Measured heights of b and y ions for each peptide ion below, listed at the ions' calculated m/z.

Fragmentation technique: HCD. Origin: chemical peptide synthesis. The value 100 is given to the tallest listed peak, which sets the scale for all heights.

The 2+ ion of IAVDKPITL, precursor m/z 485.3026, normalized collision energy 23
MZ 785.4767, int 100, label y7
MZ 185.1284, int 64, label b2
MZ 856.5139, int 46, label y8
MZ 686.4083, int 31, label y6
MZ 233.1496, int 15, label y2
MZ 737.4556, int 14, label b7
MZ 838.5033, int 14, label b8
MZ 393.2420, int 11, label y7^2
MZ 132.1019, int 9, label y1
MZ 443.2864, int 9, label y4
MZ 284.1969, int 6, label b3
MZ 419.7553, int 6, label b8^2
MZ 571.3813, int 5, label y5
MZ 399.2238, int 3, label b4
MZ 428.7606, int 2, label y8^2
MZ 624.3715, int 2, label b6
MZ 527.3188, int 2, label b5
MZ 369.2314, int 1, label b7^2

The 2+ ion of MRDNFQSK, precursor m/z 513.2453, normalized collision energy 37
MZ 234.1448, int 100, label y2
MZ 664.2872, int 95, label b5
MZ 517.2188, int 79, label b4
MZ 147.1128, int 74, label y1
MZ 792.3458, int 60, label b6
MZ 332.6472, int 26, label b5^2
MZ 403.1758, int 21, label b3
MZ 879.3777, int 20, label b7
MZ 288.1489, int 15, label b2
MZ 259.1130, int 9, label b4^2
MZ 362.2034, int 8, label y3

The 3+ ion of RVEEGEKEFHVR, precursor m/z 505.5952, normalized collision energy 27
MZ 700.3260, int 100, label b6
MZ 687.3573, int 74, label y5
MZ 558.3147, int 66, label y4
MZ 479.2354, int 49, label b8^2
MZ 501.2618, int 47, label y8^2
MZ 514.2620, int 35, label b4
MZ 408.2298, int 34, label y6^2
MZ 670.8333, int 31, label b11^2
MZ 411.2463, int 30, label y3
MZ 571.2834, int 25, label b5
MZ 565.7831, int 24, label y9^2
MZ 621.2991, int 23, label b10^2
MZ 385.2194, int 21, label b3
MZ 828.4210, int 19, label b7
MZ 175.1190, int 18, label y1
MZ 552.7697, int 16, label b9^2
MZ 279.6610, int 15, label y4^2
MZ 344.1823, int 15, label y5^2
MZ 815.4523, int 13, label y6
MZ 274.1874, int 12, label y2
MZ 679.8386, int 6, label y11^2
MZ 957.4636, int 5, label b8
MZ 206.1268, int 5, label y3^2

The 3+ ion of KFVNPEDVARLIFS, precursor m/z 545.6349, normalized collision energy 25
MZ 691.8932, int 100, label b12^2
MZ 765.4274, int 47, label b13^2
MZ 253.1183, int 32, label y2
MZ 635.3511, int 26, label b11^2
MZ 106.0499, int 17, label y1
MZ 489.2820, int 12, label b4
MZ 706.4246, int 10, label y6
MZ 920.5200, int 10, label y8
MZ 830.4043, int 7, label b7
MZ 578.8091, int 6, label b10^2
MZ 358.1923, int 4, label b6^2
MZ 415.7058, int 4, label b7^2
MZ 375.2391, int 3, label b3
MZ 805.4930, int 3, label y7
MZ 573.8113, int 2, label y10^2
MZ 715.3774, int 2, label b6
MZ 465.2400, int 2, label b8^2
MZ 586.3348, int 2, label b5
MZ 403.2502, int 1, label y7^2
MZ 293.6710, int 1, label b5^2
MZ 929.4727, int 1, label b8
MZ 366.2024, int 1, label y3
MZ 276.1707, int 1, label b2
MZ 479.2864, int 1, label y4
MZ 500.7585, int 1, label b9^2
MZ 460.7636, int 1, label y8^2

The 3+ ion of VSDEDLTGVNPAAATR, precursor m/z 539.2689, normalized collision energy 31
MZ 586.3307, int 100, label y6
MZ 293.6690, int 54, label y6^2
MZ 418.2408, int 51, label y4
MZ 175.1190, int 37, label y1
MZ 700.3737, int 29, label y7
MZ 489.2780, int 26, label y5
MZ 817.3574, int 23, label b8
MZ 347.2037, int 13, label y3
MZ 546.2042, int 10, label b5
MZ 431.1772, int 10, label b4
MZ 856.4636, int 9, label y9
MZ 187.1077, int 9, label b2
MZ 400.2247, int 9, label y8^2
MZ 350.6905, int 8, label y7^2
MZ 1030.4688, int 8, label b10
MZ 957.5112, int 7, label y10
MZ 916.4258, int 5, label b9
MZ 302.1347, int 3, label b3

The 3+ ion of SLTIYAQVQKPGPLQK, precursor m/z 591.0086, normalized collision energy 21
MZ 785.9512, int 100, label y14^2
MZ 678.8853, int 52, label y12^2
MZ 735.4274, int 27, label y13^2
MZ 201.1234, int 19, label b2
MZ 597.3537, int 10, label y11^2
MZ 302.1711, int 9, label b3
MZ 639.3824, int 3, label y6
MZ 415.2551, int 2, label b4
MZ 561.8351, int 2, label y10^2
MZ 384.2423, int 1, label y7^2
MZ 578.3184, int 1, label b5
MZ 497.8058, int 1, label y9^2
MZ 448.2716, int 1, label y8^2
MZ 895.5359, int 1, label y8
MZ 147.1128, int 1, label y1
MZ 767.4774, int 1, label y7

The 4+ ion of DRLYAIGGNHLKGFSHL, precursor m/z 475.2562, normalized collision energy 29
MZ 583.8069, int 100, label y11^2
MZ 619.3198, int 77, label b5
MZ 548.2827, int 22, label b4
MZ 640.3489, int 16, label y12^2
MZ 132.1019, int 15, label y1
MZ 385.2194, int 9, label b3
MZ 555.2961, int 9, label y10^2
MZ 269.1608, int 8, label y2
MZ 389.5403, int 7, label y11^3
MZ 549.2780, int 6, label b10^2
MZ 688.3777, int 5, label y6
MZ 560.2827, int 5, label y5
MZ 427.2350, int 4, label y12^3
MZ 469.7640, int 4, label y8^2
MZ 675.8675, int 4, label y13^2
MZ 356.1928, int 3, label y3
MZ 801.4617, int 3, label y7
MZ 732.4039, int 3, label b6
MZ 272.1353, int 2, label b2
MZ 526.7855, int 2, label y9^2
MZ 310.1635, int 2, label b5^2
MZ 503.2613, int 1, label y4
MZ 252.1343, int 1, label y4^2
MZ 505.2685, int 1, label y14^3
MZ 401.2345, int 1, label y7^2
MZ 395.2163, int 1, label b7^2
MZ 404.2158, int 1, label b11^3